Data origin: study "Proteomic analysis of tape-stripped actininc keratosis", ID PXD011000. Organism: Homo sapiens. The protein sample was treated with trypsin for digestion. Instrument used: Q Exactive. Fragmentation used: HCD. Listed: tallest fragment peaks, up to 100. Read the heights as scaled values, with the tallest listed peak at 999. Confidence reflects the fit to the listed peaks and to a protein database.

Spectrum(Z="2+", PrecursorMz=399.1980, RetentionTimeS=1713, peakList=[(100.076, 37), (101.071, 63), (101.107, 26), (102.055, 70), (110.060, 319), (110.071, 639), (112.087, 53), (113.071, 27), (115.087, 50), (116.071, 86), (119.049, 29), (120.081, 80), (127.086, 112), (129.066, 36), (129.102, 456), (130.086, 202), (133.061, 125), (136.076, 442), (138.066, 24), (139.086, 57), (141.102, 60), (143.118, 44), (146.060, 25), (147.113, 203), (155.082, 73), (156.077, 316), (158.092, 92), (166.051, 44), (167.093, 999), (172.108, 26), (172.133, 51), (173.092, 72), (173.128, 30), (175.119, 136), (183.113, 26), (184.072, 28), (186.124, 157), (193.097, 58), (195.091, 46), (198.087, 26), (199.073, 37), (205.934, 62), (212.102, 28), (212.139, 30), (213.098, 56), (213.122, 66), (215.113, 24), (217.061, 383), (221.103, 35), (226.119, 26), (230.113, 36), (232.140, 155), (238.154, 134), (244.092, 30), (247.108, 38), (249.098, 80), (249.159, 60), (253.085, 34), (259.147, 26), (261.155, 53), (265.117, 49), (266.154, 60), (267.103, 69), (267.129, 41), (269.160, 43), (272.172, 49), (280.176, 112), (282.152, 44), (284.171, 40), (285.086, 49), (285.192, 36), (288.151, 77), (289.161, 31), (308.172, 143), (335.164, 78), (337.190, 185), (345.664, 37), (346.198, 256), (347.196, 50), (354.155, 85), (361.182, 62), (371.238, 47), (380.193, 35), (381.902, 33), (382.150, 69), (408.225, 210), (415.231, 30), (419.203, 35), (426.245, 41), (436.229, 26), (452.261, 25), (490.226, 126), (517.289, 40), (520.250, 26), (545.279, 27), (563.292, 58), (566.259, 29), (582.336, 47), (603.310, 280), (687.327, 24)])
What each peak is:
a1: 101.071
R-NH3 immonium: 112.087
y1-NH3: 158.092
y1: 175.119
b2: 226.119
y2: 361.182
b4: 380.193
b5-H2O: 419.203
Suggested sequence: QPGPGE(+57.02)R [speculative, 20%]; (+57.02)-QPGPGER [speculative, 15%]
Positional isomers that this scan does not fully resolve.
Neutral mass: 796.381 Da